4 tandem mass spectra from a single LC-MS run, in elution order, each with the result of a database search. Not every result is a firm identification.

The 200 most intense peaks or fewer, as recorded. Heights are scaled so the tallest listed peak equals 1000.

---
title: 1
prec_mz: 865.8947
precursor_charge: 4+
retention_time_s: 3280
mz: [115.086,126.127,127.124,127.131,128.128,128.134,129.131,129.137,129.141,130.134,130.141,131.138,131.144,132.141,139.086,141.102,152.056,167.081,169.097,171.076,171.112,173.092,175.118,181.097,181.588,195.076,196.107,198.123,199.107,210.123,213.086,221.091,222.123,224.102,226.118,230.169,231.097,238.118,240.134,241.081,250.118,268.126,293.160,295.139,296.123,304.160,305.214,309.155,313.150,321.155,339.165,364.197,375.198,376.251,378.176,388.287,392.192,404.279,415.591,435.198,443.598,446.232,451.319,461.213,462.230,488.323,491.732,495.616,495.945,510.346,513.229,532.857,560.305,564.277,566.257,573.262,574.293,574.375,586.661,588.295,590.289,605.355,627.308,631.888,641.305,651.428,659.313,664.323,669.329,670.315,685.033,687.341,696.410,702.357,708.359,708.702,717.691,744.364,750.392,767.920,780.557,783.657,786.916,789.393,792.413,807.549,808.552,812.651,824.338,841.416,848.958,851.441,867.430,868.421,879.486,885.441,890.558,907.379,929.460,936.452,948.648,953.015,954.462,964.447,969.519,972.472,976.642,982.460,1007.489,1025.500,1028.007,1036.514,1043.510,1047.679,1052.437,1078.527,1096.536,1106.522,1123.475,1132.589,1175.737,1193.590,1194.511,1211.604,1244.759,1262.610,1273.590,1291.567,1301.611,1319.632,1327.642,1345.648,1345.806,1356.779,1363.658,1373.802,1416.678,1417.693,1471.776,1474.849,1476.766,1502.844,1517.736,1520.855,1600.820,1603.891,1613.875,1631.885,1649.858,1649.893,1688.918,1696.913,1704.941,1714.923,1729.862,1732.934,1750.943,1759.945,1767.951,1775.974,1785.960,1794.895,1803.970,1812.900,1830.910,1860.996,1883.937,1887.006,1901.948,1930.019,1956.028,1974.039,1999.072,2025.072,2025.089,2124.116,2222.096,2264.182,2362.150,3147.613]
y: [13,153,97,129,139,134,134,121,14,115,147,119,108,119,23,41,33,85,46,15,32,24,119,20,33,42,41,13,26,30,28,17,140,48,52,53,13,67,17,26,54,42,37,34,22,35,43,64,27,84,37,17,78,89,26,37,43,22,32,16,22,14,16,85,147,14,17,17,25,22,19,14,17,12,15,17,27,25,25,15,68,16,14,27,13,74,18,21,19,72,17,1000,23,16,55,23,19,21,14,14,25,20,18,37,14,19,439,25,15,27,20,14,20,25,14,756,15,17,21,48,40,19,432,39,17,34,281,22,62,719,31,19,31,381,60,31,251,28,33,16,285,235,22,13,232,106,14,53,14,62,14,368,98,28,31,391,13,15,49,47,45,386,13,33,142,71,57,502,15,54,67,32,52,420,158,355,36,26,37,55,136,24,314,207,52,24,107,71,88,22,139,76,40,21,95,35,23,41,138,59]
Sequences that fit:
* (+304.21)-AK(+304.21)PAAQS(+79.97)EEETATS(+79.97)PAAS(+79.97)PTPQSAER, 0.90
* (+304.21)-AK(+304.21)PAAQS(+79.97)EEETAT(+79.97)SPAAS(+79.97)PTPQSAER, 0.10
PTMs: a TMTpro tag on the N-terminus, a TMTpro tag on K2, phosphorylation on S7, phosphorylation on S14 and phosphorylation on S18 | Backbone bonds with an ion: 21 of 25
Fragment matches, assuming the first:
  175.118 y1
  304.160 y2
  375.198 y3
  462.230 y4
  590.289 y5
  687.341 y6
  885.441 y8
  1052.437 y9
  1123.475 y10
  1194.511 y11
  1291.567 y12
  376.251 b1
  808.552 b2
  976.642 b4
  1047.679 b5
  1175.737 b6
  1471.776 b8
  1600.820 b9
  1729.862 b10
  1830.910 b11
  1901.948 b12
  573.262 y5-NH3
  669.329 y6-H2O
  670.315 y6-NH3
  868.421 y8-NH3
  954.462 y9-H3PO4
  1025.500 y10-H3PO4
  1096.536 y11-H3PO4
  1193.590 y12-H3PO4
  1244.759 b7-H3PO4
  1373.802 b8-H3PO4
  1502.844 b9-H3PO4
  1631.885 b10-H3PO4
  1732.934 b11-H3PO4
  1812.900 b11-H2O
  1803.970 b12-H3PO4
  1883.937 b12-H2O
  953.015 b13-H3PO4^2+
  1036.514 b14-H3PO4^2+
  780.557 a2
  948.648 a4
  141.102 int. PA-CO
  169.097 int. PA
  171.112 int. PT-CO
  173.092 int. TA
  181.097 int. PT-H2O
  198.123 int. PQ-CO
  199.107 int. PT
  213.086 int. ET-H2O
  226.118 int. PQ
  231.097 int. ET
  240.134 int. PAA
  295.139 int. PQS-H2O
  313.150 int. PQS
  513.229 int. PQSAE
  305.214 intact tag
  126.127 tag reporter
  127.124 tag reporter
  127.131 tag reporter
  128.128 tag reporter
  128.134 tag reporter
  129.131 tag reporter
  129.137 tag reporter
  129.141 tag reporter
  130.134 tag reporter
  130.141 tag reporter
  131.138 tag reporter
  131.144 tag reporter
  132.141 tag reporter

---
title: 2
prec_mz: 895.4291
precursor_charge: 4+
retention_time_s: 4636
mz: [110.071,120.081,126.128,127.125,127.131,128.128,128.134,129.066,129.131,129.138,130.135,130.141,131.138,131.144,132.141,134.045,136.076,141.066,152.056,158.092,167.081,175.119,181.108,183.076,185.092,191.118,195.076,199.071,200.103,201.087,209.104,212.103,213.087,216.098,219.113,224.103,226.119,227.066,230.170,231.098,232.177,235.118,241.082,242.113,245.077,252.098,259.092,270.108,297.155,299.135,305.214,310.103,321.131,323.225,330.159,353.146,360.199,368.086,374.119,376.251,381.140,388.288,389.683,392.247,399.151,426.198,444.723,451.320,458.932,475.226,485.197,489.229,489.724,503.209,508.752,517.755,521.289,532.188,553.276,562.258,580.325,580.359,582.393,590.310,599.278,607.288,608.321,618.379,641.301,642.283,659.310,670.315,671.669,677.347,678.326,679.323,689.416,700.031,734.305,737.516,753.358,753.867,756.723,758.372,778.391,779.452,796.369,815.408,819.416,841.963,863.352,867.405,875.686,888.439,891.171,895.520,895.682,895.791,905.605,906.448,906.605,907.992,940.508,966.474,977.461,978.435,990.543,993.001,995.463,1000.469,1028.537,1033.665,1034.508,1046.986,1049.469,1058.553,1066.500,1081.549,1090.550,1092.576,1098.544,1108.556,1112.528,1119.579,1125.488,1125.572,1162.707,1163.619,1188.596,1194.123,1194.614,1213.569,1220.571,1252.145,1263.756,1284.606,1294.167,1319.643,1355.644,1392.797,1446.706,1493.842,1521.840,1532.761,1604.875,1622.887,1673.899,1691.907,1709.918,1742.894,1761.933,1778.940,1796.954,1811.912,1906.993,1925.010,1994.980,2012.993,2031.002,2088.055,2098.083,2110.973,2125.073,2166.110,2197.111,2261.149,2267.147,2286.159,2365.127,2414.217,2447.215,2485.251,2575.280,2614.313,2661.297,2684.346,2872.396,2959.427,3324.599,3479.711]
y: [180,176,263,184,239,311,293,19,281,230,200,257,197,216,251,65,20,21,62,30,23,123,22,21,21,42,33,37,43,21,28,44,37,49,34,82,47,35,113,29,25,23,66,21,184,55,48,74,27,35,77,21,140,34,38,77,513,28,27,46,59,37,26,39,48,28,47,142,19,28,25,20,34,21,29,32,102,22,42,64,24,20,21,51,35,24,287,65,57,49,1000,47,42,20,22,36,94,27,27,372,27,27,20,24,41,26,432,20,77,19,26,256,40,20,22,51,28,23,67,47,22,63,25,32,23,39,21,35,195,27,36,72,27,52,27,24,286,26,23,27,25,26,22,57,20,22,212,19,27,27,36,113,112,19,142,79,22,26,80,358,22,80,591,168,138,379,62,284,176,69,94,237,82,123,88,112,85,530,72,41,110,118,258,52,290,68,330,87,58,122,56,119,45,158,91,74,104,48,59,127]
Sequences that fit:
* (+304.21)-SESPNSQADVGRPLSGSGIAAFAQAHPS(+79.97)N(+0.98)GQR, 0.90
PTMs: a TMTpro tag on the N-terminus, phosphorylation on S28 and deamidation on N29 | Backbone bonds with an ion: 16 of 31
Fragment matches:
  175.119 y1
  360.199 y3
  475.226 y4
  392.247 b1
  521.289 b2
  608.321 b3
  819.416 b5
  906.448 b6
  1034.508 b7
  1220.571 b9
  1319.643 b10
  1532.761 b12
  815.408 b13^2+
  1742.894 b14
  2031.002 b18
  2286.159 b21
  158.092 y1-NH3
  641.301 y6-H3PO4
  389.683 y7-H3PO4^2+
  977.461 y9-H3PO4
  489.229 y9-H3PO4^2+
  1081.549 y22-H3PO4^2+
  2261.149 y23-H3PO4
  1188.596 y24-H3PO4^2+
  2447.215 y25-H3PO4
  2575.280 y26-H3PO4
  590.310 b3-H2O
  888.439 b6-H2O
  758.372 b12-NH3^2+
  1811.912 b15-H2O
  2012.993 b18-H2O
  2197.111 b20-H2O
  2614.313 b24-H2O
  580.325 a3
  891.171 p-NH3^4+
  299.135 int. SPN
  110.071 immonium H
  120.081 immonium F
  305.214 intact tag
  126.128 tag reporter
  127.125 tag reporter
  127.131 tag reporter
  128.128 tag reporter
  128.134 tag reporter
  129.131 tag reporter
  129.138 tag reporter
  130.135 tag reporter
  130.141 tag reporter
  131.138 tag reporter
  131.144 tag reporter
  132.141 tag reporter

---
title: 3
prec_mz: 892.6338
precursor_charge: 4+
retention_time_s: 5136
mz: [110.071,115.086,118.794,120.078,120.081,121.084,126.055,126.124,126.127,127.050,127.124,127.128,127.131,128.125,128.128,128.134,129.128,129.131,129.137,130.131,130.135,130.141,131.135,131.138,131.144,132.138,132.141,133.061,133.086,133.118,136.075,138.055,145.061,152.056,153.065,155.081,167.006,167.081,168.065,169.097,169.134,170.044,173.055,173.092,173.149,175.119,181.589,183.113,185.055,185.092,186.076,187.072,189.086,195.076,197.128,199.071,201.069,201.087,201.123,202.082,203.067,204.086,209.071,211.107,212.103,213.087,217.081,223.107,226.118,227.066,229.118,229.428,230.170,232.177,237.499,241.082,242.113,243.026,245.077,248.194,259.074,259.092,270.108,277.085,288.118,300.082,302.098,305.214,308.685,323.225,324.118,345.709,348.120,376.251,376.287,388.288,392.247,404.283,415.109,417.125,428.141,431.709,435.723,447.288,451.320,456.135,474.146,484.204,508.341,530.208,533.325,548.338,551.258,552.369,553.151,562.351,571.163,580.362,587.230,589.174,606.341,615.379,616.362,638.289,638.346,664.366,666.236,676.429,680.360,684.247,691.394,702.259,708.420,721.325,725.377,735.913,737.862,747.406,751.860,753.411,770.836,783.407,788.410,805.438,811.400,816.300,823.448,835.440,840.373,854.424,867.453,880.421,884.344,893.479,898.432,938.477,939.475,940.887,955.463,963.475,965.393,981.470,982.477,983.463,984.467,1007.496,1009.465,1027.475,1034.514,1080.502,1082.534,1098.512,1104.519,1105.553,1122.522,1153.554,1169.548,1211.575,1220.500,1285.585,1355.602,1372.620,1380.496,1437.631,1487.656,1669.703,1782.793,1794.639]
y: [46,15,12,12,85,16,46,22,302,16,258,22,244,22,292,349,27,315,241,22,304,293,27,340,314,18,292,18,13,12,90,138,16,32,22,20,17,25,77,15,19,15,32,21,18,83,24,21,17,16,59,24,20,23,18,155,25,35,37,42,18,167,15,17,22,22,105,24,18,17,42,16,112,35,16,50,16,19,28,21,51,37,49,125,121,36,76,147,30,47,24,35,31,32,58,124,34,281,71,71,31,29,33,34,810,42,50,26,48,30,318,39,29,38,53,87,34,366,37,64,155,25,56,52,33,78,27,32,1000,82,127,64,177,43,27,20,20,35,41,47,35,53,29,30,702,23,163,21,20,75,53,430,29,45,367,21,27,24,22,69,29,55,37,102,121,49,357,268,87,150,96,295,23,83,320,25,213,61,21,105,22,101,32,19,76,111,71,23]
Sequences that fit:
* (+304.21)-VEM(+15.99)MSEAALN(+0.98)GNGEDLNSYDS(+79.97)DDQEK(+304.21) picked at isotope +1, 0.35
* (+304.21)-VEM(+15.99)MSEAALNGN(+0.98)GEDLNSYDS(+79.97)DDQEK(+304.21) picked at isotope +1, 0.30
* (+304.21)-VEM(+15.99)MSEAALNGNGEDLN(+0.98)SYDS(+79.97)DDQEK(+304.21) picked at isotope +1, 0.20
Fragment matches, assuming the first:
  451.320 y1
  580.362 y2
  708.420 y3
  823.448 y4
  938.477 y5
  1220.500 y7
  404.283 b1
  533.325 b2
  680.360 b3
  811.400 b4
  898.432 b5
  1027.475 b6
  1098.512 b7
  1169.548 b8
  562.351 y2-H2O
  691.394 y3-NH3
  345.709 y3-H2O^2+
  805.438 y4-H2O
  1007.496 y6-H3PO4
  1122.522 y7-H3PO4
  1285.585 y8-H3PO4
  1372.620 y9-H3PO4
  616.362 b3-CH4SO
  747.406 b4-CH4SO
  880.421 b5-H2O
  963.475 b6-CH4SO
  1009.465 b6-H2O
  1034.514 b7-CH4SO
  1080.502 b7-H2O
  1105.553 b8-CH4SO
  376.287 a1
  783.407 a4
  145.061 int. N(+0.98)G-CO
  173.055 int. N(+0.98)G
  173.092 int. EA-CO
  187.072 int. GE
  189.086 int. SE-CO
  199.071 int. SE-H2O
  201.087 int. EA
  201.123 int. LN(+0.98)-CO
  202.082 int. NS
  217.081 int. SE
  227.066 int. ED-H2O
  229.118 int. LN(+0.98)
  245.077 int. ED
  259.074 int. EM(+15.99)-H2O
  270.108 int. SEA-H2O
  277.085 int. EM(+15.99)
  288.118 int. SEA
  302.098 int. GED
  348.120 int. MSE
  136.075 immonium Y
  305.214 intact tag
  126.124 tag reporter
  126.127 tag reporter
  127.124 tag reporter
  127.128 tag reporter
  127.131 tag reporter
  128.125 tag reporter
  128.128 tag reporter
  128.134 tag reporter
  129.128 tag reporter
  129.131 tag reporter
  129.137 tag reporter
  130.131 tag reporter
  130.135 tag reporter
  130.141 tag reporter
  131.135 tag reporter
  131.138 tag reporter
  131.144 tag reporter
  132.138 tag reporter
  132.141 tag reporter
  939.475 y5 13C

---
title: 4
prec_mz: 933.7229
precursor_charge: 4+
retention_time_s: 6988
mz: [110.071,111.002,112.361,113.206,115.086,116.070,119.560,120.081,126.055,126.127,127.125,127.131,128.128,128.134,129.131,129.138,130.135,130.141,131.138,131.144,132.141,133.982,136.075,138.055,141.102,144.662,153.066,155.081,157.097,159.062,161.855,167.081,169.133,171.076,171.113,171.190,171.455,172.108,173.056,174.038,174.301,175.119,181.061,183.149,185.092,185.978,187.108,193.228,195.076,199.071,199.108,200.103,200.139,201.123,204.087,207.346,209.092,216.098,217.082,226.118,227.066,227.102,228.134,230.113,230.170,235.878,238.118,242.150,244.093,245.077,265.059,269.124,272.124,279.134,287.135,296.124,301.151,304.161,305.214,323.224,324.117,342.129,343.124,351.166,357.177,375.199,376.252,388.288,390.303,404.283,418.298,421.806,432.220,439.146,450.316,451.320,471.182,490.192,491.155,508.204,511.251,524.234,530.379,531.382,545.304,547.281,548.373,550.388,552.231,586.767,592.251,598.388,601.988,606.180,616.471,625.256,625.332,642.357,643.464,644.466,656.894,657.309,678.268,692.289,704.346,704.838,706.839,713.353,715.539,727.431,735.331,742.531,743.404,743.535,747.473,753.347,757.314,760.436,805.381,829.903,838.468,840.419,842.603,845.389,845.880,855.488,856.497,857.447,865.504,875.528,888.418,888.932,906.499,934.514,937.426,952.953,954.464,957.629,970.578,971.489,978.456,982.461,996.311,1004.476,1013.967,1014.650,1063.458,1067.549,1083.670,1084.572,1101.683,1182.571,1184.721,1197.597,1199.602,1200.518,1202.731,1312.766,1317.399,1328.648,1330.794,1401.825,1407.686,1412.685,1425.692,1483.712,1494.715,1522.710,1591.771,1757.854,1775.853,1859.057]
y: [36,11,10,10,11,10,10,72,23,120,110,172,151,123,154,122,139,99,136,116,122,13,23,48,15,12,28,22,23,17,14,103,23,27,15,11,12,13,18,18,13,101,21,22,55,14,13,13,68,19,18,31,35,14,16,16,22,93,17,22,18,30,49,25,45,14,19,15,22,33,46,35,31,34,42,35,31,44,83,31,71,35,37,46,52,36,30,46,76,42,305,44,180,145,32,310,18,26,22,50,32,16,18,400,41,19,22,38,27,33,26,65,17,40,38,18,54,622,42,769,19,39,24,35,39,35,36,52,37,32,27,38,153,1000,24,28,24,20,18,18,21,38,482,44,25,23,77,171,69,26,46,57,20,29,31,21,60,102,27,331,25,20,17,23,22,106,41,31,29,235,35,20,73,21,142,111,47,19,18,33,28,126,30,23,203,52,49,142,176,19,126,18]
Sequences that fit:
* (+304.21)-ILLVVN(+0.98)GSTQATNLEPSPS(+79.97)PEDLNNTPLGAER, 0.90
PTMs: a TMTpro tag on the N-terminus, deamidation on N6 and phosphorylation on S19 | Backbone bonds with an ion: 25 of 31
Fragment matches:
  175.119 y1
  304.161 y2
  375.199 y3
  432.220 y4
  545.304 y5
  642.357 y6
  743.404 y7
  857.447 y8
  971.489 y9
  1084.572 y10
  1199.602 y11
  1328.648 y12
  1425.692 y13
  713.353 y13^2+
  937.426 y17^2+
  418.298 b1
  531.382 b2
  644.466 b3
  743.535 b4
  842.603 b5
  957.629 b6
  1014.650 b7
  1101.683 b8
  1202.731 b9
  1330.794 b10
  1401.825 b11
  1859.057 b15
  287.135 y2-NH3
  625.332 y6-NH3
  840.419 y8-NH3
  954.464 y9-NH3
  1067.549 y10-NH3
  1182.571 y11-NH3
  1407.686 y13-H2O
  704.346 y13-H2O^2+
  704.838 y13-NH3^2+
  1494.715 y14-H3PO4
  1591.771 y15-H3PO4
  1775.853 y17-H3PO4
  952.953 y18-H3PO4^2+
  1083.670 b8-H2O
  1184.721 b9-H2O
  390.303 a1
  616.471 a3
  715.539 a4
  157.097 int. PS-CO
  167.081 int. PS-H2O
  171.113 int. LG
  172.108 int. QA-CO
  173.056 int. N(+0.98)G
  185.092 int. PS
  199.108 int. TP
  200.103 int. QA
  200.139 int. NL-CO
  209.092 int. EP-H2O
  216.098 int. TN
  217.082 int. ED-CO
  227.066 int. ED-H2O
  227.102 int. EP
  228.134 int. NL
  230.113 int. TQ
  242.150 int. LGA
  245.077 int. ED
  265.059 int. PS(+79.97)
  272.124 int. VN(+0.98)G
  301.151 int. TQA
  324.117 int. PED-H2O
  342.129 int. PED
  357.177 int. NLE
  491.155 int. PS(+79.97)PE
  606.180 int. PS(+79.97)PED
  305.214 intact tag
  126.127 tag reporter
  127.125 tag reporter
  127.131 tag reporter
  128.128 tag reporter
  128.134 tag reporter
  129.131 tag reporter
  129.138 tag reporter
  130.135 tag reporter
  130.141 tag reporter
  131.138 tag reporter
  131.144 tag reporter
  132.141 tag reporter

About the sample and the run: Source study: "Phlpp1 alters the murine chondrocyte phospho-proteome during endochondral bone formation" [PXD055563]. This one is from Mus musculus. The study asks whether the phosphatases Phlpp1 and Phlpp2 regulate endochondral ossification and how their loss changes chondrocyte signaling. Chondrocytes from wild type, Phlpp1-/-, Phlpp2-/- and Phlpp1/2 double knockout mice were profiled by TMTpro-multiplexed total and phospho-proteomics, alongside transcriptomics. The peptides come from proteins digested with trypsin. Acquired on Orbitrap Fusion Lumos.